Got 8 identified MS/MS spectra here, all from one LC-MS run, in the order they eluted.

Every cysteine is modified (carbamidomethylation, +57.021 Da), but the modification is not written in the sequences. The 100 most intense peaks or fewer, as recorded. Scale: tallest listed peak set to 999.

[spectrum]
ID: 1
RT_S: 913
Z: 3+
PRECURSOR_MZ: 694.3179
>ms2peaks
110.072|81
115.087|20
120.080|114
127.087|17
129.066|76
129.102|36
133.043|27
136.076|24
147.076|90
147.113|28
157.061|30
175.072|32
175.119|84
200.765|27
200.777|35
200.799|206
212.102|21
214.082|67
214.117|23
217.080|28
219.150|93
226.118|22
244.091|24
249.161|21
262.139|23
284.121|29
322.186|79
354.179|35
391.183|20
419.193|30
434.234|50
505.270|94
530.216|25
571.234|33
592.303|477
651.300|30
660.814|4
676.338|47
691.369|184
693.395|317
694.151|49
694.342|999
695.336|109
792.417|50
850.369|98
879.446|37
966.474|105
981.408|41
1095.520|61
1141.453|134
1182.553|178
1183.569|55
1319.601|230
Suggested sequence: SSGSNDTLHSESSTVSASATR
Match confidence: confident
Fragment matches:
| m/z | ion |
|---|---|
| 110.072 | H immonium |
| 147.076 | a2 |
| 157.061 | b2-H2O |
| 175.072 | b2 |
| 175.119 | y1 |
| 214.082 | b3-H2O |
| 217.080 | int(DT) |
| 434.234 | y4 |
| 505.270 | y5 |
| 592.303 | y6 |
| 651.300 | y13-H2O++ |
| 691.369 | y7 |
| 792.417 | y8 |
| 879.446 | y9 |
| 966.474 | y10 |
| 1095.520 | y11 |
| 1182.553 | y12 |
| 1319.601 | y13 |

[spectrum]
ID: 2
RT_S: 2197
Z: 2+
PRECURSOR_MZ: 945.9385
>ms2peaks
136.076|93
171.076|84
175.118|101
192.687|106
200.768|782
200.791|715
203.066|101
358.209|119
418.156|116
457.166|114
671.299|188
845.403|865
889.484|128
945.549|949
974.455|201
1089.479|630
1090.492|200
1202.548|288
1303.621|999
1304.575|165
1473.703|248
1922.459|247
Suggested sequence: SDSGAGITIDEPLSGSNDR
Match confidence: fairly confident
Fragment matches:
| m/z | ion |
|---|---|
| 175.118 | y1 |
| 203.066 | b2 |
| 418.156 | b5 |
| 457.166 | b6-H2O |
| 671.299 | b8-H2O |
| 845.403 | y8 |
| 974.455 | y9 |
| 1089.479 | y10 |
| 1202.548 | y11 |
| 1303.621 | y12 |
| 1473.703 | y14 |

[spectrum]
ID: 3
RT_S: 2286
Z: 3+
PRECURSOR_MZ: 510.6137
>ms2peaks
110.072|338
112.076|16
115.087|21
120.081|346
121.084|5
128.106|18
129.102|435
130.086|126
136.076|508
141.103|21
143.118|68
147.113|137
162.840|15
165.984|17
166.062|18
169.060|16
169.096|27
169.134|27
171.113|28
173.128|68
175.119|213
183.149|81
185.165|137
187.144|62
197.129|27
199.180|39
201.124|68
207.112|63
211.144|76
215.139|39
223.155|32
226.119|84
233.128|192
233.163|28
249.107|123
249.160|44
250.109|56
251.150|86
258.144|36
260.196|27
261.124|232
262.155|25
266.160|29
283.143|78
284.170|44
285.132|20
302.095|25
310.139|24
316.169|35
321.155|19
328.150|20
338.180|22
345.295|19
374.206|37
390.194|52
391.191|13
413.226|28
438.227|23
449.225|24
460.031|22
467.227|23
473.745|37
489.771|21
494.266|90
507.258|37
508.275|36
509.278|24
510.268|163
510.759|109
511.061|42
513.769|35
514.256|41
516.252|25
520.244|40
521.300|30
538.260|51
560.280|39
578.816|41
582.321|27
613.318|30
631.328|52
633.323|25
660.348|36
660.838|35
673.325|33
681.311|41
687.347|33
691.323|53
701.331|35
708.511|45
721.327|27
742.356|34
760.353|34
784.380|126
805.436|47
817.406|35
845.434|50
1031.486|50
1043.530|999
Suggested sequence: LPYIPAGMTGRPTR
Match confidence: fairly confident
Fragment matches:
| m/z | ion |
|---|---|
| 136.076 | Y immonium |
| 175.119 | y1 |
| 183.149 | a2 |
| 211.144 | b2 |
| 226.119 | int(PAG) |
| 374.206 | b3 |
| 438.227 | y8++ |
| 473.745 | y9++ |
| 513.769 | y10-NH3++ |
| 578.816 | y11++ |
| 660.348 | y12++ |
| 1043.530 | y10 |

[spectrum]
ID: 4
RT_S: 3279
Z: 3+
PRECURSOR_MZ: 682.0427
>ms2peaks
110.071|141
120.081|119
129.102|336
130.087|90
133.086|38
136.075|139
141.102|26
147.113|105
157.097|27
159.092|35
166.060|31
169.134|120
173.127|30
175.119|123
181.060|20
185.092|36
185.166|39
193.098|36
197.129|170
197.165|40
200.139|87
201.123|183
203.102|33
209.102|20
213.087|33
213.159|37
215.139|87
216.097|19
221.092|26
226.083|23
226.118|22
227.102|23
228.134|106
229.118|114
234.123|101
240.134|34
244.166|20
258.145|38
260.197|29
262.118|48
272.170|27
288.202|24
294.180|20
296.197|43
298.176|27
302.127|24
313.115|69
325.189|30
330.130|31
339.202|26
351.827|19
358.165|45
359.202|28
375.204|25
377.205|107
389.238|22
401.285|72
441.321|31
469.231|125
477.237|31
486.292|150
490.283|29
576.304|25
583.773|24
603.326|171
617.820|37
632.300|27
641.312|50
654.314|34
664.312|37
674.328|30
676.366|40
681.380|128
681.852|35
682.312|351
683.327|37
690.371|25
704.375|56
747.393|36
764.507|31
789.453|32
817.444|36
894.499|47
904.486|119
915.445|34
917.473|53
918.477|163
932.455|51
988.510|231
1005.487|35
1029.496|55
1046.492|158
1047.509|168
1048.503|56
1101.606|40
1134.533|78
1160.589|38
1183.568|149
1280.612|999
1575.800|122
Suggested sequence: KINLPVVPHNQCQDLLR
Match confidence: confident
Fragment matches:
| m/z | ion |
|---|---|
| 110.071 | H immonium |
| 175.119 | y1 |
| 288.202 | y2 |
| 296.197 | int(PVV) |
| 339.202 | b3-NH3 |
| 401.285 | y3 |
| 583.773 | y9-NH3++ |
| 632.300 | y10-NH3++ |
| 676.366 | precursor-NH3+++ |
| 764.507 | b7 |
| 915.445 | y7-NH3 |
| 932.455 | y7 |
| 1046.492 | y8 |
| 1183.568 | y9 |
| 1280.612 | y10 |
| 1575.800 | y13 |

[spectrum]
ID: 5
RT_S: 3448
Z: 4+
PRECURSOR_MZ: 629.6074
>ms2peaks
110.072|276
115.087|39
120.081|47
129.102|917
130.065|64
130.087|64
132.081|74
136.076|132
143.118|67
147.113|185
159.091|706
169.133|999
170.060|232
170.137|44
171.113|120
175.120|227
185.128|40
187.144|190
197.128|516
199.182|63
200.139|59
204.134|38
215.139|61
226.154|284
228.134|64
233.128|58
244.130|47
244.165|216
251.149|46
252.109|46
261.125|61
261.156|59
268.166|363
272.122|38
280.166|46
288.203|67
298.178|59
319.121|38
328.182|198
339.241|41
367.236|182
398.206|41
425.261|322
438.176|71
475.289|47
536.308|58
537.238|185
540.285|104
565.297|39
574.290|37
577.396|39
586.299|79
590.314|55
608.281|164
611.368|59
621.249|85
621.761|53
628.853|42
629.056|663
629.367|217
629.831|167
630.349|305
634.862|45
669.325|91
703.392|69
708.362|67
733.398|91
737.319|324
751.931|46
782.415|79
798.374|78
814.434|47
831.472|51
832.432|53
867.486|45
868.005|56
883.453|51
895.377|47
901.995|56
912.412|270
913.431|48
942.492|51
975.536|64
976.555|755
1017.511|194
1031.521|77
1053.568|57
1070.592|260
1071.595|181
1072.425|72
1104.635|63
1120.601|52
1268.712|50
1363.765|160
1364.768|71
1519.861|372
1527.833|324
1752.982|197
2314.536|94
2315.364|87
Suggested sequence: WKDGVPVTLGVTSAKPVNHITAPK
Match confidence: fairly confident
Fragment matches:
| m/z | ion |
|---|---|
| 110.072 | H immonium |
| 129.102 | y1-H2O |
| 130.087 | y1-NH3 |
| 147.113 | y1 |
| 159.091 | W immonium |
| 226.154 | y2-H2O |
| 244.165 | y2 |
| 272.122 | int(DGV) |
| 298.178 | y3-NH3 |
| 586.299 | b5 |
| 751.931 | y15-NH3++ |
| 782.415 | b7 |
| 867.486 | y17++ |
| 883.453 | b8 |
| 976.555 | y9 |
| 1053.568 | b10 |
| 1104.635 | y10 |
| 1363.765 | y13 |
| 1364.768 | y13 M+1 |
| 1519.861 | y15 |

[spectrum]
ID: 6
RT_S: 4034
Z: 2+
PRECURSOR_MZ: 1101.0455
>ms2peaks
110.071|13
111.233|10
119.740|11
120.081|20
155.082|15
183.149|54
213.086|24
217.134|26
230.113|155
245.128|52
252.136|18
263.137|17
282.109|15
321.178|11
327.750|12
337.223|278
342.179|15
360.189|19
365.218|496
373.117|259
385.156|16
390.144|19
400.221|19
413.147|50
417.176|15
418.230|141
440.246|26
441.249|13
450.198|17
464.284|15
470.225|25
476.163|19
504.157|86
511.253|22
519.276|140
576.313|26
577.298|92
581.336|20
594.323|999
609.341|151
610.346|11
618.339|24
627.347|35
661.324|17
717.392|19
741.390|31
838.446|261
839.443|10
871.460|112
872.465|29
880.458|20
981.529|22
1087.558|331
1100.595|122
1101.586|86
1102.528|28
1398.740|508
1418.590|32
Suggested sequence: ISVPDCMPTLPDSAVVTPSSK
Match confidence: fairly confident
Fragment matches:
| m/z | ion |
|---|---|
| 321.178 | y3 |
| 373.117 | int(PDC) |
| 400.221 | y4-H2O |
| 418.230 | y4 |
| 470.225 | int(PDSAV) |
| 504.157 | int(PDCM) |
| 519.276 | y5 |
| 618.339 | y6 |
| 1087.558 | y11 |
| 1398.740 | y14 |

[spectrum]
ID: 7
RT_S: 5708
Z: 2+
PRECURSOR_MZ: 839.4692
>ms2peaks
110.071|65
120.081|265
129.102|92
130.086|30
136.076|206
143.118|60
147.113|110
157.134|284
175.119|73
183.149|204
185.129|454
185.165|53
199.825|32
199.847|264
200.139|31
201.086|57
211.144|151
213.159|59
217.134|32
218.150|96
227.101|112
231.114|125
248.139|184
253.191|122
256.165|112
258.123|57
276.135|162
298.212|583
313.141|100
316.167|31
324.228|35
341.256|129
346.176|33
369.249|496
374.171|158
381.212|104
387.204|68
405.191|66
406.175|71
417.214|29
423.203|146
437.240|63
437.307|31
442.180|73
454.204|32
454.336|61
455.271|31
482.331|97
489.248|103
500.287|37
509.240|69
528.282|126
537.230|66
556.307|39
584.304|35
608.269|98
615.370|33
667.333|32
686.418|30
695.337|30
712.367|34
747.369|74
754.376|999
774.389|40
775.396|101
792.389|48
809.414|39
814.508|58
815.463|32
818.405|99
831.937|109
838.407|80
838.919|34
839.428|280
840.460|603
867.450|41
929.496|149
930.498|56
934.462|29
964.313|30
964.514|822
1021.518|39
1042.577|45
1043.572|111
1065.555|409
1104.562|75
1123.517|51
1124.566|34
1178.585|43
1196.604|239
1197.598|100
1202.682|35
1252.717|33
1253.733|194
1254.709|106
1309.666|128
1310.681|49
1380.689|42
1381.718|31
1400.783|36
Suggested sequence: AILALMTPLPEFYAK
Match confidence: confident
Fragment matches:
| m/z | ion |
|---|---|
| 120.081 | F immonium |
| 129.102 | y1-H2O |
| 130.086 | y1-NH3 |
| 136.076 | Y immonium |
| 147.113 | y1 |
| 157.134 | a2 |
| 183.149 | int(PL-CO) |
| 185.129 | b2 |
| 200.139 | y2-H2O |
| 211.144 | int(PL) |
| 218.150 | y2 |
| 227.101 | int(PE) |
| 298.212 | b3 |
| 316.167 | int(ALM) |
| 341.256 | a4 |
| 346.176 | int(LMT) |
| 369.249 | b4 |
| 374.171 | int(PEF) |
| 381.212 | y3 |
| 417.214 | int(ALMT) |
| 437.240 | int(PLPE) |
| 454.336 | a5 |
| 482.331 | b5 |
| 528.282 | y4 |
| 537.230 | int(PEFY) |
| 584.304 | int(PLPEF) |
| 608.269 | int(PEFYA) |
| 747.369 | int(PLPEFY) |
| 754.376 | y6 |
| 964.514 | y8 |
| 1065.555 | y9 |
| 1178.585 | y10-H2O |
| 1196.604 | y10 |
| 1197.598 | y10 M+1 |

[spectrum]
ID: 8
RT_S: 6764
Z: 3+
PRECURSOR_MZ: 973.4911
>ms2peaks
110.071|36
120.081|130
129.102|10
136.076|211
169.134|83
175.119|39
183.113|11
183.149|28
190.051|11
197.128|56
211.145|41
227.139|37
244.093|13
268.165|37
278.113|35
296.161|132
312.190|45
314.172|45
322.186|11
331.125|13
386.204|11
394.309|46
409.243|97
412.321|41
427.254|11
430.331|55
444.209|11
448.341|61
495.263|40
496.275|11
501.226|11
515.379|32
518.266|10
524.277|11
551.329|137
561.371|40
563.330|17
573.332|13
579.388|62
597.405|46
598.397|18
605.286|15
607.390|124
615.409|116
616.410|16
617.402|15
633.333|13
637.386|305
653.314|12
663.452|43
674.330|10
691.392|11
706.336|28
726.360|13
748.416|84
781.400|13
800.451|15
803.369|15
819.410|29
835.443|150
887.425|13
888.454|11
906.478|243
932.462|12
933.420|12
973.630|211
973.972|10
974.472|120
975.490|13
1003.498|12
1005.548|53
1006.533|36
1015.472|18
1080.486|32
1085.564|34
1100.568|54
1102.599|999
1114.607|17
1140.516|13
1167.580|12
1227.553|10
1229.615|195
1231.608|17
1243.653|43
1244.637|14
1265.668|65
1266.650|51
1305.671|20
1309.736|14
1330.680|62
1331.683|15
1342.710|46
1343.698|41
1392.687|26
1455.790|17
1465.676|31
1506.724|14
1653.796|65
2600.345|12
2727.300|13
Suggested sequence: (ac)-AISLSTEDKLEYNFYPVASGQLQFR
Match confidence: confident
Fragment matches:
| m/z | ion |
|---|---|
| 120.081 | F immonium |
| 136.076 | Y immonium |
| 169.134 | int(PV-CO) |
| 175.119 | y1 |
| 197.128 | int(PV) |
| 227.139 | b2 |
| 268.165 | int(PVA) |
| 278.113 | int(YN) |
| 296.161 | b3-H2O |
| 314.172 | b3 |
| 322.186 | y2 |
| 386.204 | int(SGQL) |
| 409.243 | b4-H2O |
| 427.254 | b4 |
| 496.275 | b5-H2O |
| 563.330 | y4 |
| 633.333 | y11++ |
| 691.392 | y5 |
| 726.360 | b7-H2O |
| 748.416 | y6 |
| 835.443 | y7 |
| 888.454 | y8-H2O |
| 906.478 | y8 |
| 1005.548 | y9 |
| 1085.564 | y10-NH3 |
| 1100.568 | b10 |
| 1102.599 | y10 |
| 1229.615 | b11 |
| 1265.668 | y11 |
| 1392.687 | b12 |
| 1506.724 | b13 |
| 1653.796 | b14 |
| 2727.300 | b24-NH3 |

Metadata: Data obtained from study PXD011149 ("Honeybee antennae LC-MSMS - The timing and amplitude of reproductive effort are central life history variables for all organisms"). Species: Apis mellifera. The sample was digested using trypsin. Instrument used: Q Exactive.